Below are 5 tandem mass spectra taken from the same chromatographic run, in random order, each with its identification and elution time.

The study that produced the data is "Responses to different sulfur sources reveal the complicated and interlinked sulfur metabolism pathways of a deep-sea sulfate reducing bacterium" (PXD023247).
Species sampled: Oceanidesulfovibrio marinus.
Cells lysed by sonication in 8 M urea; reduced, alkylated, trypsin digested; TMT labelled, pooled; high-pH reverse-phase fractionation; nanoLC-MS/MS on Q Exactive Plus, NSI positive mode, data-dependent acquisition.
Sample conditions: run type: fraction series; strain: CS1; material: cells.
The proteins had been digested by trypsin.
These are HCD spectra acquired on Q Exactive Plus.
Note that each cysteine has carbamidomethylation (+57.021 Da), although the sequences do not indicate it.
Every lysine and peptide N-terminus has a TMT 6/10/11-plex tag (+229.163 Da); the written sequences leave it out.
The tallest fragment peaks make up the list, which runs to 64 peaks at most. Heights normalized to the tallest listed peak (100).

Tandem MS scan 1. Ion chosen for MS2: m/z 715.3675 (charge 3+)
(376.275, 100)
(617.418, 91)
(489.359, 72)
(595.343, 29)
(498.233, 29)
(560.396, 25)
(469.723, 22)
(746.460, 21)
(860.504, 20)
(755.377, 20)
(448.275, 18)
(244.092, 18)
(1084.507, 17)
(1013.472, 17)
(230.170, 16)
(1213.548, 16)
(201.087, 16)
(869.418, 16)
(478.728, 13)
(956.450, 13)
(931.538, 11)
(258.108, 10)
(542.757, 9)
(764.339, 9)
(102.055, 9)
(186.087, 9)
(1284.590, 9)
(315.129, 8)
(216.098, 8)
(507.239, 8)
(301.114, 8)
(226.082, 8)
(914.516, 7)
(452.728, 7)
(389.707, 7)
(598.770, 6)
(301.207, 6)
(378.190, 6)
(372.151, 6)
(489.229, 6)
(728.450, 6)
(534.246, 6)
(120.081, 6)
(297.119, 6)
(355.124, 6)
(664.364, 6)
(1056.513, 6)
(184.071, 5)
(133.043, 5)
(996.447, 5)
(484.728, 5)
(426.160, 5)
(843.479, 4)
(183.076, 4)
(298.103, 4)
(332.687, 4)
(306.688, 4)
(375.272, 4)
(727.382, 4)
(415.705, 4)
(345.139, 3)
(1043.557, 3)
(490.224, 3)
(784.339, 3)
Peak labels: y1 +K = 376.275; y2 +I = 489.359; y3 +A = 560.396; y4 +G = 617.418; y5 +E = 746.460; y6 +N = 860.504; y7 +A = 931.538; b1 +A = 301.207; b2 +F = 448.275; b3 +F = 595.343; b4 +C = 755.377; b5 +N = 869.418; b6 +S = 956.450; b7 +G = 1013.472; b8 +A = 1084.507; b9 +E = 1213.548; b10 +A = 1284.590; y5-18 = 728.450; y6-17 = 843.479; y7-17 = 914.516; y8-17 = 1043.557; b7-17 = 996.447; a4 = 727.382; a8 = 1056.513; internal-AE-18 = 183.076; internal-AN = 186.087; internal-AE = 201.087; internal-SGA = 216.098; internal-NE-18 = 226.082; internal-NE = 244.092; internal-GAE = 258.108; internal-EAN-18 = 297.119; internal-NEG = 301.114; internal-EAN = 315.129; internal-SGAE = 345.139; internal-ANEG = 372.151; imm(E) = 102.055; imm(F) = 120.081; imm(C(cam)) = 133.043; intact tag = 230.170
Peptide candidates:
1. AFFCNSGAEANEGAIK (0.99)
tR = 36.8 min

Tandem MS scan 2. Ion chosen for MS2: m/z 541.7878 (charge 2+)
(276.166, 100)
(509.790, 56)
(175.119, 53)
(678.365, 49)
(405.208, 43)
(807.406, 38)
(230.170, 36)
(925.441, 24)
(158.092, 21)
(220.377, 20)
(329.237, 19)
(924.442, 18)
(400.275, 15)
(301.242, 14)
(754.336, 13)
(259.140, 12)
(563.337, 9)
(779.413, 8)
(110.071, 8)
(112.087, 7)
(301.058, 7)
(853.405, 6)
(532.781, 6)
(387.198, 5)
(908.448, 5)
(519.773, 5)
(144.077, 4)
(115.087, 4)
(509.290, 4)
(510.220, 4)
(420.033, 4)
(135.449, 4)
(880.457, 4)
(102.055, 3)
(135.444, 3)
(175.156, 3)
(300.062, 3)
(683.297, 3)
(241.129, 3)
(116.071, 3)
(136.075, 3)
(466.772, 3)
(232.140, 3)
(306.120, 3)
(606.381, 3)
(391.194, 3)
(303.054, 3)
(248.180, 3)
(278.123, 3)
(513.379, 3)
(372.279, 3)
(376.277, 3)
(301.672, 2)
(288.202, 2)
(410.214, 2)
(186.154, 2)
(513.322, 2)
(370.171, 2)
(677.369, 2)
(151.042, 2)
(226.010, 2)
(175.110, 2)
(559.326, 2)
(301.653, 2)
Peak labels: y1 +R = 175.119; y2 +T = 276.166; y3 +E = 405.208; y5 +YD = 683.297; y6 +A = 754.336; b1 +V = 329.237; b2 +A = 400.275; b3 +Y = 563.337; b4 +D = 678.365; b5 +E = 807.406; b6 +T = 908.448; y1-17 = 158.092; y2-17 = 259.140; y3-18 = 387.198; a1 = 301.242; a2 = 372.279; a5 = 779.413; a6 = 880.457; precursor-18(2+) = 532.781; imm(E) = 102.055; imm(R-17) = 112.087; imm(Y) = 136.075; intact tag = 230.170
Peptide candidates:
1. VAYDETR (0.99)
tR = 13.5 min

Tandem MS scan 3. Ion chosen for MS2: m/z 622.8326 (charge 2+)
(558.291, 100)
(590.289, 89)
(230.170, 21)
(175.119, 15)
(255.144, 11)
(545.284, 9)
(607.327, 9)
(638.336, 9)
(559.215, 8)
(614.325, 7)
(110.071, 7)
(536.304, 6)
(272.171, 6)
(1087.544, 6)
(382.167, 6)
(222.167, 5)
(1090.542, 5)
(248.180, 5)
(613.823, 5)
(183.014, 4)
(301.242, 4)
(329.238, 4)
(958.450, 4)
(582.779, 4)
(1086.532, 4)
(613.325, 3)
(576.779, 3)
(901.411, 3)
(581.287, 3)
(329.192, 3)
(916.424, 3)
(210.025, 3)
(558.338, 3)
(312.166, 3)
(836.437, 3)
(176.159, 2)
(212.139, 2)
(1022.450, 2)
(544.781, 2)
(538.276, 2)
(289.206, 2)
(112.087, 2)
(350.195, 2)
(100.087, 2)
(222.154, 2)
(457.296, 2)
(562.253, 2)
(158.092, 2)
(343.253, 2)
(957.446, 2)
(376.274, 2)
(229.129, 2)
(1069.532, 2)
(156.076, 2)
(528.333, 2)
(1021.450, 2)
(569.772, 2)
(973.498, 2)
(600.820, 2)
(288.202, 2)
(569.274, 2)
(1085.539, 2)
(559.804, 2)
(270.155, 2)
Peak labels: y1 +R = 175.119; y2 +P = 272.171; y6 = 638.336; y8 +YD = 916.424; b1 +V = 329.238; b3 +YD = 607.327; b6 +AGT = 836.437; b7 +H = 973.498; y1-17 = 158.092; y2-17 = 255.144; a1 = 301.242; precursor-18(2+) = 613.823; imm(H) = 110.071; imm(R-17) = 112.087; intact tag = 230.170
Peptide candidates:
1. VYDAGTHPR (0.98)
tR = 10.6 min

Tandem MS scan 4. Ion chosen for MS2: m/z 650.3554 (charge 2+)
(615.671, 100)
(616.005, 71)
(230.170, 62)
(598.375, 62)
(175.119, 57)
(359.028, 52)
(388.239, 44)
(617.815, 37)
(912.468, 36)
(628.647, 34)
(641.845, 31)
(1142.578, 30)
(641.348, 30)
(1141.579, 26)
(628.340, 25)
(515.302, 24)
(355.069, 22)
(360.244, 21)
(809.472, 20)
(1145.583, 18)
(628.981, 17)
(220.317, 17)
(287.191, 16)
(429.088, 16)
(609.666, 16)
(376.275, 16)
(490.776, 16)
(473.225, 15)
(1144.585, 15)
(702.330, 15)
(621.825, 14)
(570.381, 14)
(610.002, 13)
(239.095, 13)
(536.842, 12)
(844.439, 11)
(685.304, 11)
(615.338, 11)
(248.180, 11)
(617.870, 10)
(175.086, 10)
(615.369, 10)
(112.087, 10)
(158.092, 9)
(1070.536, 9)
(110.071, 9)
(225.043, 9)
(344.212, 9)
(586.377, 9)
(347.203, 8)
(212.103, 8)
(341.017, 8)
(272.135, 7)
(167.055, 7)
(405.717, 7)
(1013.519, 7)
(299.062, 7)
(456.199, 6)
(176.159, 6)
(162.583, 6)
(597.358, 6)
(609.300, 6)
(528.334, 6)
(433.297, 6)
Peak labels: y1 +R = 175.119; y8 = 1013.519; b1 +G = 287.191; b2 +T = 388.239; b6 = 912.468; y1-17 = 158.092; a2 = 360.244; precursor-18(2+) = 641.348; precursor-17(2+) = 641.845; imm(R-17) = 112.087; intact tag = 230.170
Peptide candidates:
1. GTDYVFRGR (0.90)
tR = 20.2 min

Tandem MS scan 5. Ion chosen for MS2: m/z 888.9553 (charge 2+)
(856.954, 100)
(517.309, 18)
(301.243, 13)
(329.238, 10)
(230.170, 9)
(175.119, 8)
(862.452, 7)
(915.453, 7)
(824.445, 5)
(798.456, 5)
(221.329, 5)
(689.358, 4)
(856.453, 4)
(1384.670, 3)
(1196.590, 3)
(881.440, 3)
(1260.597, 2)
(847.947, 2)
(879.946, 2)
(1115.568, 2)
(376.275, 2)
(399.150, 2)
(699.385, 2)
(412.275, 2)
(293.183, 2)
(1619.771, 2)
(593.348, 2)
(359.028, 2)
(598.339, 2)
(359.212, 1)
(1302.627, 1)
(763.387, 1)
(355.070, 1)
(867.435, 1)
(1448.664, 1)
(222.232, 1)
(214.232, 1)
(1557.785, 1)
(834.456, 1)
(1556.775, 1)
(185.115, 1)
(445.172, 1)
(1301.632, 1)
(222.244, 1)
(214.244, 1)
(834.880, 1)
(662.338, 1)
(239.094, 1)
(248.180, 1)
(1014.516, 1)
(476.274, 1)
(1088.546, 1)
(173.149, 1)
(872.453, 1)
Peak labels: y1 +R = 175.119; y5 = 517.309; y7 +GD = 689.358; y9 +PE = 915.453; y10 +V = 1014.516; y11 +T = 1115.568; y13 +GE = 1301.632; y14 +M[Oxidation] = 1448.664; b1 +V = 329.238; b2 +M[Oxidation] = 476.274; b4 +GE = 662.338; b5 +T = 763.387; b6 +V = 862.452; b8 +PE = 1088.546; b10 +GD = 1260.597; y14-64 = 1384.670; b2-64 = 412.275; b4-64 = 598.339; b5-64 = 699.385; b6-64 = 798.456; a1 = 301.243; a6 = 834.456; precursor-64(2+) = 856.954; precursor-18(2+) = 879.946; internal-PEGD = 399.150; intact tag = 230.170; y13 isotope = 1302.627
Peptide candidates:
1. VM[Oxidation]GETVPEGDATAVR (0.99)
tR = 23.6 min